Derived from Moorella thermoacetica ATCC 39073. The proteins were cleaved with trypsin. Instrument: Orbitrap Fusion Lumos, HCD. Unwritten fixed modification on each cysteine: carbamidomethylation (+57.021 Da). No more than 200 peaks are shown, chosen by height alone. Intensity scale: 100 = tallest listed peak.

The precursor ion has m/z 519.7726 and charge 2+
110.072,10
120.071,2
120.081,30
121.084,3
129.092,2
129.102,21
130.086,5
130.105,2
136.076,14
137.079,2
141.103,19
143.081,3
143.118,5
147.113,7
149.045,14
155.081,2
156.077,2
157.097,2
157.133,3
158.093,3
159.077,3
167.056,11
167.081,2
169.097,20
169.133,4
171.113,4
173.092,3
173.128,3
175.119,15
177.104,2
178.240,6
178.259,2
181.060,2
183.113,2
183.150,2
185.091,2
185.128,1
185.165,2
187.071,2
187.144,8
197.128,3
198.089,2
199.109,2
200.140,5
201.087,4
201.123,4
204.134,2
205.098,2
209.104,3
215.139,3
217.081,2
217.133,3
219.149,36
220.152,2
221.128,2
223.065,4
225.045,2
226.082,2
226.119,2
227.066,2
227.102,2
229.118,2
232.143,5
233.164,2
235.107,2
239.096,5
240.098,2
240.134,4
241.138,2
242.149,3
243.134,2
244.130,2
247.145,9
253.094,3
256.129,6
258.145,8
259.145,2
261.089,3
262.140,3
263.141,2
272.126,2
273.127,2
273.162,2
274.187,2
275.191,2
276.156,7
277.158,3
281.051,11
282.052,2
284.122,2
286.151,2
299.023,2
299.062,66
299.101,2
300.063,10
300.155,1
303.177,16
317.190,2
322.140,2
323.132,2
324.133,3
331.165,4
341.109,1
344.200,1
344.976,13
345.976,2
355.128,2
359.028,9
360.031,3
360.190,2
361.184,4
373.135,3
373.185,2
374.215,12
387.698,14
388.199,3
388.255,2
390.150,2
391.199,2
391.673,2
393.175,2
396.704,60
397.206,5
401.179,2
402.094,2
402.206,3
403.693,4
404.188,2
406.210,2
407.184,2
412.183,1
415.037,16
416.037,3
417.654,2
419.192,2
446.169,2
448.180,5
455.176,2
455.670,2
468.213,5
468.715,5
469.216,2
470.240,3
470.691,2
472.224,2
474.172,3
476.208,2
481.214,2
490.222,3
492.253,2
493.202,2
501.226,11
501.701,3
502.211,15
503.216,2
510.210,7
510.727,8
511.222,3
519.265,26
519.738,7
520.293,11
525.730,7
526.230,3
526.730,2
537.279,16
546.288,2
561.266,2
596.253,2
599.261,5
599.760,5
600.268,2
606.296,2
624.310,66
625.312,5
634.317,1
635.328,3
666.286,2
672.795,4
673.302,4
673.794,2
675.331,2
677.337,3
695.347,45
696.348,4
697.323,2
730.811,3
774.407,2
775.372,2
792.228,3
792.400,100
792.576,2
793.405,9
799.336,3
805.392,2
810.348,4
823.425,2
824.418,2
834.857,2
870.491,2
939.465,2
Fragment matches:
mz,ion
120.081,F immonium
121.084,F immonium M+1
136.076,Y immonium
137.079,Y immonium M+1
141.103,int(PA-CO)
143.081,int(AA)
158.093,y(1)-NH3
159.077,int(AS)
169.097,int(PA)
175.119,y(1)
219.149,a(2)
220.152,a(2) M+1
232.143,y(2)
235.107,int(YA)
247.145,b(2)
256.129,int(PAS)
286.151,y(3)-NH3
303.177,y(3)
322.140,int(ASY)
344.200,b(3)
374.215,y(4)
387.698,y(8)-H2O++
388.199,y(8)-H2O++ M+1
393.175,int(ASYA)
396.704,y(8)++
397.206,y(8)++ M+1
419.192,int(PASY)
470.240,y(9)++
537.279,y(5)
561.266,int(PASYAA)
606.296,y(6)-H2O
624.310,y(6)
625.312,y(6) M+1
677.337,y(7)-H2O
695.347,y(7)
696.348,y(7) M+1
775.372,y(8)-NH3
792.400,y(8)
793.405,y(8) M+1
939.465,y(9)
Putative peptide: VFPASYAAGR (prob. 99%)
Explained intensity: 46%